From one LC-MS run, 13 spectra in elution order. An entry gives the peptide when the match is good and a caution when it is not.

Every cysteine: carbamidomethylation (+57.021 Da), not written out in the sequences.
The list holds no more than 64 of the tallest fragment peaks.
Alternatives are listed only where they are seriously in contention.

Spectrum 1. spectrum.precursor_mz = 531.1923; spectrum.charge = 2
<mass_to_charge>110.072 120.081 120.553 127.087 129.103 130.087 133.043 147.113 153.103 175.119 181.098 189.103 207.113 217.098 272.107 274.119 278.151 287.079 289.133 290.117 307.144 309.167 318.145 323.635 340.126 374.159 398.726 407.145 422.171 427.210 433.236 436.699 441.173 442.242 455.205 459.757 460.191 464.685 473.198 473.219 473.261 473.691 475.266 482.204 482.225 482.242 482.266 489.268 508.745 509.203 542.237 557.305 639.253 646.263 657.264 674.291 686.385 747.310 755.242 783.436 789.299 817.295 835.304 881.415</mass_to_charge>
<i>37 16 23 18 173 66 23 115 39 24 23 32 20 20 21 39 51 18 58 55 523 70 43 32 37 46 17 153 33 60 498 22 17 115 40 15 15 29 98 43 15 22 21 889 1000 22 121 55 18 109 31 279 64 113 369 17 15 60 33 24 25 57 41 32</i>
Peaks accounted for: 147.113 = y(1) | 307.144 = y(2) | 422.171 = y(3) | 509.203 = y(4) | 646.263 = y(5) | 323.635 = y(5)^2 | 747.310 = y(6) | 374.159 = y(6)^2 | 755.242 = b(6) | 129.103 = y(1)-H2O | 130.087 = y(1)-NH3 | 289.133 = y(2)-H2O | 290.117 = y(2)-NH3 | 217.098 = b(2)-H3PO4 | 318.145 = b(3)-H3PO4 | 455.205 = b(4)-H3PO4 | 542.237 = b(5)-H3PO4 | 657.264 = b(6)-H3PO4 | 817.295 = b(7)-H3PO4 | 287.079 = a(2) | 482.204 = p-H3PO4^2 | 340.126 = int. HSD | 441.173 = int. THSD | 110.072 = H immonium | 120.081 = F immonium | 133.043 = C(cam) immonium
Ranked matches:
* S(+79.97)FTHSDCK (firm)
Elemental formula: C40H61N12O18PS
Calculated monoisotopic mass: 1060.3685 Da
Order not shown by the fragments: S1-F2

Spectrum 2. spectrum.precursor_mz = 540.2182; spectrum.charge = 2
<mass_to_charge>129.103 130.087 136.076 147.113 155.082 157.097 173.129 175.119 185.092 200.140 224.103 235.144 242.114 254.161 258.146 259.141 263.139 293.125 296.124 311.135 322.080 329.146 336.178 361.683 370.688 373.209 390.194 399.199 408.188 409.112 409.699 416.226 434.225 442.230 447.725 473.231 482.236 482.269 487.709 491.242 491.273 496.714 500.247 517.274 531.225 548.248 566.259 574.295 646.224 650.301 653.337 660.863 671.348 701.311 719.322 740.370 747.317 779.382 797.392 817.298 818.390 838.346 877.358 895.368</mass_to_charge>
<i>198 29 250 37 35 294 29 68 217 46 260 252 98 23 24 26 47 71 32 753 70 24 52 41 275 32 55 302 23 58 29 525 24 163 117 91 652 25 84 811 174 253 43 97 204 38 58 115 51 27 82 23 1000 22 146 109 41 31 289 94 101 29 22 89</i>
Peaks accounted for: 147.113 = y(1) | 434.225 = y(4) | 650.301 = y(6) | 817.298 = y(7) | 263.139 = b(2) | 129.103 = y(1)-H2O | 130.087 = y(1)-NH3 | 258.146 = y(2)-H2O | 719.322 = y(7)-H3PO4 | 818.390 = y(8)-H3PO4 | 409.699 = y(8)-H3PO4^2 | 235.144 = a(2) | 136.076 = Y immonium
Ranked matches:
* YVS(+79.97)SEGTEK (good)
Elemental formula: C42H67N10O21P
Calculated monoisotopic mass: 1078.4220 Da
Order not shown by the fragments: Y1-V2, S4-E5, G6-E8

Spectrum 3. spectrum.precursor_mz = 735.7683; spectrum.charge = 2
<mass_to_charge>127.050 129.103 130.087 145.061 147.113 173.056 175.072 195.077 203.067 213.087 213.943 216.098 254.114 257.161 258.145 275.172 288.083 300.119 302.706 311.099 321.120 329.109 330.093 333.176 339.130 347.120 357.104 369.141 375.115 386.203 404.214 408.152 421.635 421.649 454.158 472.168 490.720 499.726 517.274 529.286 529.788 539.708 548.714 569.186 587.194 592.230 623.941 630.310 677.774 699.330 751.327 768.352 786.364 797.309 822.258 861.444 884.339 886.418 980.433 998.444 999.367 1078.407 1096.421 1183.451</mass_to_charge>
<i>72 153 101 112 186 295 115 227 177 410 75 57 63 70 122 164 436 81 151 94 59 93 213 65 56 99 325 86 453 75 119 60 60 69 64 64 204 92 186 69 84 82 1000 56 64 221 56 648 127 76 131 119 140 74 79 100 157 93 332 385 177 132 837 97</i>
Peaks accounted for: 147.113 = y(1) | 275.172 = y(2) | 404.214 = y(3) | 630.310 = y(5) | 797.309 = y(6) | 884.339 = y(7) | 999.367 = y(8) | 1096.421 = y(9) | 548.714 = y(9)^2 | 1183.451 = y(10) | 592.230 = y(10)^2 | 173.056 = b(2) | 288.083 = b(3) | 375.115 = b(4) | 472.168 = b(5) | 587.194 = b(6) | 129.103 = y(1)-H2O | 130.087 = y(1)-NH3 | 257.161 = y(2)-H2O | 258.145 = y(2)-NH3 | 386.203 = y(3)-H2O | 699.330 = y(6)-H3PO4 | 786.364 = y(7)-H3PO4 | 998.444 = y(9)-H3PO4 | 1078.407 = y(9)-H2O | 499.726 = y(9)-H3PO4^2 | 539.708 = y(9)-H2O^2 | 357.104 = b(4)-H2O | 454.158 = b(5)-H2O | 569.186 = b(6)-H2O | 145.061 = a(2) | 347.120 = a(4) | 175.072 = int. DS-CO | 203.067 = int. DS | 213.087 = int. PD | 300.119 = int. DSP
Ranked matches:
* GDDSPDSS(+79.97)PEEQK (firm)
Elemental formula: C54H84N15O31P
Calculated monoisotopic mass: 1469.5195 Da
Order not shown by the fragments: G1-D2, P9-E10

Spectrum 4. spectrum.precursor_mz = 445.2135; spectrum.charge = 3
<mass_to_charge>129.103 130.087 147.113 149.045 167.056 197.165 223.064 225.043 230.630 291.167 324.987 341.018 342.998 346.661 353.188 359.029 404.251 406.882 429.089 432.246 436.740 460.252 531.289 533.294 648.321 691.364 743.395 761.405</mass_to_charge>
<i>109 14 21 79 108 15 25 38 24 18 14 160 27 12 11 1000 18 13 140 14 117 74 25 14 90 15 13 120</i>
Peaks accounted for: 460.252 = y(4) | 230.630 = y(4)^2 | 531.289 = y(5) | 353.188 = b(7)-H3PO4^2
Ranked matches:
* AKNS(+79.97)PPQAPSTR (tentative)
Likely also present: KLDELGSK, 2+, precursor 445.25. Ions: 147.113 = y(1) | 291.167 = y(3) | 404.251 = y(4) | 533.294 = y(5) | 648.321 = y(6) | 743.395 = b(7) | 761.405 = y(7)

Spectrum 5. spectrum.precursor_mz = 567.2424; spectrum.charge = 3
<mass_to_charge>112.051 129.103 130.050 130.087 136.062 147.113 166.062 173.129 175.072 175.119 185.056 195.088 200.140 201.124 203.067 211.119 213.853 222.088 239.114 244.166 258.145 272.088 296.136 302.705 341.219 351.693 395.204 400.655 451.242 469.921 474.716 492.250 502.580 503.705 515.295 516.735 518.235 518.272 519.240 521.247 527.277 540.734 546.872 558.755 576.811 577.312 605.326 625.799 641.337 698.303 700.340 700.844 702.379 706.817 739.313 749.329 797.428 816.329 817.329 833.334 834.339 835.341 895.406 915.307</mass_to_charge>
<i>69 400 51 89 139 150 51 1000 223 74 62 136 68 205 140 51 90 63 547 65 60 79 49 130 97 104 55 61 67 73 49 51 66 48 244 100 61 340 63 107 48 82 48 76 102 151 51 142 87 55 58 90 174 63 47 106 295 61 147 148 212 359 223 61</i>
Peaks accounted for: 147.113 = y(1) | 605.326 = y(7) | 702.379 = y(8) | 351.693 = y(8)^2 | 519.240 = y(11)^2 | 625.799 = y(13)^2 | 749.329 = y(15)^2 | 203.067 = b(2) | 817.329 = b(8) | 129.103 = y(1)-H2O | 130.087 = y(1)-NH3 | 200.140 = y(2)-H2O | 201.124 = y(2)-NH3 | 576.811 = y(13)-H3PO4^2 | 700.340 = y(15)-H3PO4^2 | 185.056 = b(2)-H2O | 272.088 = b(3)-H2O | 400.655 = b(8)-NH3^2 | 175.072 = a(2) | 700.844 = y(15)-H3PO4^2 M+1
Ranked matches:
* DSSCGRPGT(+79.97)PGAASTAK (good)
Elemental formula: C63H107N22O29PS
Calculated monoisotopic mass: 1698.7033 Da
Order not shown by the fragments: D1-S2, S3-C4, G5-R6, P7-G8, G11-A16

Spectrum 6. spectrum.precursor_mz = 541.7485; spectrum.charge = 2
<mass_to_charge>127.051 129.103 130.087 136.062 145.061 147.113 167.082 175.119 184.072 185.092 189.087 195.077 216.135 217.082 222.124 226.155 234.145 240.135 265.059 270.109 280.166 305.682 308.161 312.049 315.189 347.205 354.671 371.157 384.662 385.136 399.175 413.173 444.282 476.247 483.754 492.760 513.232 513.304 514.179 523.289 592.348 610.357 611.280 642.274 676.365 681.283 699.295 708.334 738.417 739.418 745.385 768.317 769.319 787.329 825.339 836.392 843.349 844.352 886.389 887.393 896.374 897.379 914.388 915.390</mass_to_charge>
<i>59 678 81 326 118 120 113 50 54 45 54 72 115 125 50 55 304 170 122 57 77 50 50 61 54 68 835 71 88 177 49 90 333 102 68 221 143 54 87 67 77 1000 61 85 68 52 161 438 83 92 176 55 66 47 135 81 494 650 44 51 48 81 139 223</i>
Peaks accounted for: 175.119 = y(1) | 347.205 = y(3) | 476.247 = y(4) | 676.365 = y(6) | 240.135 = b(2) | 745.385 = y(7)-H3PO4 | 222.124 = b(2)-H2O | 492.760 = p-H3PO4^2
Ranked matches:
* (-17.03)-QKS(+79.97)SLEATR (good)
Elemental formula: C41H72N13O19P
Calculated monoisotopic mass: 1081.4805 Da
Order not shown by the fragments: Q1-K2, S4-L5, A7-T8

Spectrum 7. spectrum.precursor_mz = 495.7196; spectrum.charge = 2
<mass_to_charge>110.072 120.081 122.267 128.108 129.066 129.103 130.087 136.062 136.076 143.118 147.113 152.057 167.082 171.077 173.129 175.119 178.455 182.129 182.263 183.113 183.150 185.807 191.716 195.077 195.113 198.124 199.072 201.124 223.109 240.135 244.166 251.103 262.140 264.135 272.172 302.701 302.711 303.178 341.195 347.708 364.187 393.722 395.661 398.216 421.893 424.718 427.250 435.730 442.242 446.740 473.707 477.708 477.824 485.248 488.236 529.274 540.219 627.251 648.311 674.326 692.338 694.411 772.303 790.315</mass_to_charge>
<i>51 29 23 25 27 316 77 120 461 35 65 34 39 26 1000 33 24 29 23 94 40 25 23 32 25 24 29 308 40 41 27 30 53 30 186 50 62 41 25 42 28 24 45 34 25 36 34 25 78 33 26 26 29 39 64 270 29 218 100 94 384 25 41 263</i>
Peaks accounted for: 175.119 = y(1) | 272.172 = y(2) | 540.219 = y(4) | 627.251 = y(5) | 790.315 = y(6) | 395.661 = y(6)^2 | 201.124 = b(2) | 364.187 = b(3) | 341.195 = y(3)-H3PO4 | 442.242 = y(4)-H3PO4 | 529.274 = y(5)-H3PO4 | 692.338 = y(6)-H3PO4 | 772.303 = y(6)-H2O | 183.113 = b(2)-H2O | 173.129 = a(2) | 223.109 = int. YS-CO | 251.103 = int. YS | 136.076 = Y immonium
Ranked matches:
* SLYSTS(+79.97)PR (good)
* SLYST(+79.97)SPR (speculative)
Elemental formula: C39H64N11O17P
Calculated monoisotopic mass: 989.4219 Da
Order not shown by the fragments: S1-L2, T5-S6

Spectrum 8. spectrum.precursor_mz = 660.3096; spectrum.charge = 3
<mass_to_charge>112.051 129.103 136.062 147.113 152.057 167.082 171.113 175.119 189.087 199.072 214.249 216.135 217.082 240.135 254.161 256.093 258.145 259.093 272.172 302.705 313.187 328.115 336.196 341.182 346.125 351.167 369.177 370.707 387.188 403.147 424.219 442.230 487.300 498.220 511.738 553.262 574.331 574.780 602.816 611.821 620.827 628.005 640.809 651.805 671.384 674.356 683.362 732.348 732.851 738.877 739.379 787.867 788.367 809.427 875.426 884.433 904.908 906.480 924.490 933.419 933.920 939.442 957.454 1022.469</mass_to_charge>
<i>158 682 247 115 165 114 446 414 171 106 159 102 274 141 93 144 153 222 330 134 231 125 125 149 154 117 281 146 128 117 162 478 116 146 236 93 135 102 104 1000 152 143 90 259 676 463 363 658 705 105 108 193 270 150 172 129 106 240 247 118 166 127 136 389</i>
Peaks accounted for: 175.119 = y(1) | 487.300 = y(4) | 574.331 = y(5) | 671.384 = y(6) | 336.196 = y(6)^2 | 1022.469 = y(9) | 511.738 = y(9)^2 | 732.348 = y(13)^2 | 904.908 = y(16)^2 | 933.419 = y(17)^2 | 171.113 = b(2) | 258.145 = b(3) | 387.188 = b(4) | 957.454 = b(9) | 370.707 = y(7)-H3PO4^2 | 924.490 = y(9)-H3PO4 | 683.362 = y(13)-H3PO4^2 | 787.867 = y(14)-H2O^2 | 884.433 = y(17)-H3PO4^2 | 240.135 = b(3)-H2O | 369.177 = b(4)-H2O | 498.220 = b(5)-H2O | 939.442 = b(9)-H2O | 189.087 = int. SE-CO | 199.072 = int. SE-H2O | 216.135 = int. SK | 217.082 = int. SE | 259.093 = int. EE | 313.187 = int. PSK | 328.115 = int. SEE-H2O | 346.125 = int. SEE | 403.147 = int. GSEE | 442.230 = int. EPSK | 732.851 = y(13)^2 M+1 | 788.367 = y(14)-H2O^2 M+1 | 933.920 = y(17)^2 M+1
Ranked matches:
* LGSEEPSKEPSS(+79.97)PSAQLR (good)
Elemental formula: C79H132N23O34P
Calculated monoisotopic mass: 1977.9045 Da
Order not shown by the fragments: P6-E9, P10-S12, A15-L17

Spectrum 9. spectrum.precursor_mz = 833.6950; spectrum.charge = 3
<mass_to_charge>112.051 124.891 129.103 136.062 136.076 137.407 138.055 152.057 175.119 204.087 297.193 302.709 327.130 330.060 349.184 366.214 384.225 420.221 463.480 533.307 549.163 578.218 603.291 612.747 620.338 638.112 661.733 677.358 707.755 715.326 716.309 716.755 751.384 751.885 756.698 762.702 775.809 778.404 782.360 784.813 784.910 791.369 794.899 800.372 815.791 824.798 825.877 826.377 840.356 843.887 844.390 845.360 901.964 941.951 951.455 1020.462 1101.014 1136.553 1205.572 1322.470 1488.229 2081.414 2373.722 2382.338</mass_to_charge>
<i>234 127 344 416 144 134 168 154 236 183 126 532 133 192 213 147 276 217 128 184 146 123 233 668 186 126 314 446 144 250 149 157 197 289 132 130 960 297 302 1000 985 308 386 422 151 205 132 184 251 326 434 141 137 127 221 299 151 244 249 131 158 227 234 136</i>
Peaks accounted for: 175.119 = y(1) | 349.184 = y(3) | 420.221 = y(4) | 533.307 = y(5) | 620.338 = y(6) | 677.358 = y(7) | 778.404 = y(8) | 1136.553 = y(12) | 800.372 = y(16)^2 | 843.887 = y(17)^2 | 1205.572 = y(13)-H3PO4 | 603.291 = y(13)-H3PO4^2 | 751.384 = y(16)-H3PO4^2 | 791.369 = y(16)-H2O^2 | 794.899 = y(17)-H3PO4^2 | 901.964 = y(19)-H3PO4^2 | 941.951 = y(19)-H2O^2 | 1101.014 = y(22)-NH3^2 | 715.326 = b(7)-H3PO4 | 297.193 = int. PAK | 384.225 = int. SPAK | 751.885 = y(16)-H3PO4^2 M+1 | 844.390 = y(17)^2 M+1
Ranked matches:
* S(+79.97)NSTETLSPAKS(+79.97)PSSSTGSIASSR (tentative)
* SNS(+79.97)TETLSPAKS(+79.97)PSSSTGSIASSR (speculative)
* SNST(+79.97)ETLSPAKS(+79.97)PSSSTGSIASSR (speculative)

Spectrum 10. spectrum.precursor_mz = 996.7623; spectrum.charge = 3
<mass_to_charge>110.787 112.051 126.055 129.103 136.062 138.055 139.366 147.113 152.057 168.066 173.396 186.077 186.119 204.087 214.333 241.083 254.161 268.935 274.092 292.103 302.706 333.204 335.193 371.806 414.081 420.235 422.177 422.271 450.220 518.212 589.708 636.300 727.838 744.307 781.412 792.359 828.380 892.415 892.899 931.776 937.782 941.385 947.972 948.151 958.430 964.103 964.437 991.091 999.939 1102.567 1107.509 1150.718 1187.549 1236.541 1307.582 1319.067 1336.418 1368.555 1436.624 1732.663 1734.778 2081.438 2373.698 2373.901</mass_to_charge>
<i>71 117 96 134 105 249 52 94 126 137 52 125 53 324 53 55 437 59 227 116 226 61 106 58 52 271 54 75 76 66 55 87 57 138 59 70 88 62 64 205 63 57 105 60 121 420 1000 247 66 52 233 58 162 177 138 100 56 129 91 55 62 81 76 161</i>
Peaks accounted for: 147.113 = y(1) | 335.193 = y(3) | 450.220 = y(4) | 636.300 = y(5) | 892.415 = y(7) | 1107.509 = y(9) | 1236.541 = y(10) | 1307.582 = y(11) | 1436.624 = y(12) | 1732.663 = y(14) | 254.161 = b(2) | 518.212 = b(4) | 744.307 = b(6) | 941.385 = b(16)^2 | 129.103 = y(1)-H2O | 1319.067 = y(23)-H3PO4^2 | 333.204 = b(3)-H2O | 420.235 = b(4)-H3PO4 | 727.838 = b(13)-H3PO4^2 | 792.359 = b(14)-H3PO4^2 | 999.939 = b(18)-H3PO4^2 | 964.103 = p-H3PO4^3 | 991.091 = p-NH3^3 | 964.437 = p-H3PO4^3 M+1
Ranked matches:
* RPPS(+79.97)PEPSTKVS(+79.97)EEAESQQQWDTSK (tentative)
* RPPS(+79.97)PEPS(+79.97)TKVSEEAESQQQWDTSK (speculative)
* RPPS(+79.97)PEPST(+79.97)KVSEEAESQQQWDTSK (speculative)

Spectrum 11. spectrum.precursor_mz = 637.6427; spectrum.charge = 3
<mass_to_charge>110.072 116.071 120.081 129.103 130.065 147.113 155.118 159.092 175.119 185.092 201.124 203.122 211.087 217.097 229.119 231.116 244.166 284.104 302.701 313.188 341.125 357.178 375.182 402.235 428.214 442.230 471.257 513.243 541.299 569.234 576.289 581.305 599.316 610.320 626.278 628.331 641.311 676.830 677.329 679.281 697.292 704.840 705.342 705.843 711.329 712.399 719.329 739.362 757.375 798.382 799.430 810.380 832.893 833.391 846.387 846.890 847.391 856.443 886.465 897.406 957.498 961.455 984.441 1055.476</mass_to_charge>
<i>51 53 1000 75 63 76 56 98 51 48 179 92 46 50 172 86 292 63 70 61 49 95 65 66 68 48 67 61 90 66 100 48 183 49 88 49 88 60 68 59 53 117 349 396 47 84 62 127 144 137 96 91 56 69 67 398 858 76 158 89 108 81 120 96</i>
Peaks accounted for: 147.113 = y(1) | 244.166 = y(2) | 402.235 = y(4) | 569.234 = y(5) | 697.292 = y(6) | 810.380 = y(7) | 897.406 = y(8) | 984.441 = y(9) | 1055.476 = y(10) | 229.119 = b(2) | 357.178 = b(3) | 428.214 = b(4) | 541.299 = b(5) | 628.331 = b(6) | 757.375 = b(7) | 856.443 = b(8) | 129.103 = y(1)-H2O | 471.257 = y(5)-H3PO4 | 599.316 = y(6)-H3PO4 | 679.281 = y(6)-H2O | 712.399 = y(7)-H3PO4 | 799.430 = y(8)-H3PO4 | 886.465 = y(9)-H3PO4 | 957.498 = y(10)-H3PO4 | 832.893 = y(16)-H2O^2 | 833.391 = y(16)-NH3^2 | 610.320 = b(6)-H2O | 739.362 = b(7)-H2O | 201.124 = a(2) | 313.188 = int. QAL | 442.230 = int. EQAL
Ranked matches:
* VEQALSEVASSLQS(+79.97)SAPK (fair)
* VEQALSEVASSLQSS(+79.97)APK (speculative)

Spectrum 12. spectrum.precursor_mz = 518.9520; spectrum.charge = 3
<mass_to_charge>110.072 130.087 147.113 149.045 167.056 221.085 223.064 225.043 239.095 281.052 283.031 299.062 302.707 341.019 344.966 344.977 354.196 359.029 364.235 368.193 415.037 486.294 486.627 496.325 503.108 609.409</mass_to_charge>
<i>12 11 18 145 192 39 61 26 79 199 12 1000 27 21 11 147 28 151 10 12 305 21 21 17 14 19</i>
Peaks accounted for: 147.113 = y(1) | 496.325 = y(4) | 609.409 = y(5) | 130.087 = y(1)-NH3 | 368.193 = b(7)-H3PO4^2 | 486.294 = p-H3PO4^3 | 110.072 = H immonium | 486.627 = p-H3PO4^3 M+1
Ranked matches:
* DSRPLS(+79.97)PILHIVK (fair)
* DS(+79.97)RPLSPILHIVK (speculative)

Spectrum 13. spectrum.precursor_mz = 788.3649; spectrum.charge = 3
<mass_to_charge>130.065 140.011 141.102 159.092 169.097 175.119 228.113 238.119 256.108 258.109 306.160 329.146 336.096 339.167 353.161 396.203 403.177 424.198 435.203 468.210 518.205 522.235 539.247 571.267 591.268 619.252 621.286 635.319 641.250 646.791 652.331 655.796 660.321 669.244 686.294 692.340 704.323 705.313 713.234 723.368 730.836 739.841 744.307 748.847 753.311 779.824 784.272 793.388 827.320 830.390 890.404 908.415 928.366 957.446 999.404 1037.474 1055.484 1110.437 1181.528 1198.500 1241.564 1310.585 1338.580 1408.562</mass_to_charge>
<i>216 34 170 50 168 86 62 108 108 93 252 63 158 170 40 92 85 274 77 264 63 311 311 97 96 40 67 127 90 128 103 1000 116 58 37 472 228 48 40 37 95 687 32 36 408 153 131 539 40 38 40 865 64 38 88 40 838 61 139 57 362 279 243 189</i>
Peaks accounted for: 660.321 = y(6) | 827.320 = y(7) | 928.366 = y(8) | 999.404 = y(9) | 1198.500 = y(11) | 339.167 = b(3) | 468.210 = b(4) | 539.247 = b(5) | 652.331 = b(6) | 723.368 = b(7) | 830.390 = y(8)-H3PO4 | 1110.437 = y(10)-NH3
Ranked matches:
* (-17.03)-QVQEAIAGISNAAQATS(+79.97)PTDEAK (good)
Elemental formula: C95H156N27O41P
Calculated monoisotopic mass: 2362.0690 Da
Order not shown by the fragments: Q1-Q3, G8-A12, A13-Q14, P18-K23

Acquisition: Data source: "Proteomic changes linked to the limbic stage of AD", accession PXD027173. This sample is of Homo sapiens origin. Recorded for this sample: material: brain tissue, hippocampal formation; clinical group: Alzheimer's disease (Braak stage III-IV); extract: Fe(III)-IMAC phosphopeptide enrichment. The proteins had been digested by trypsin. Measured on Q Exactive HF (HCD).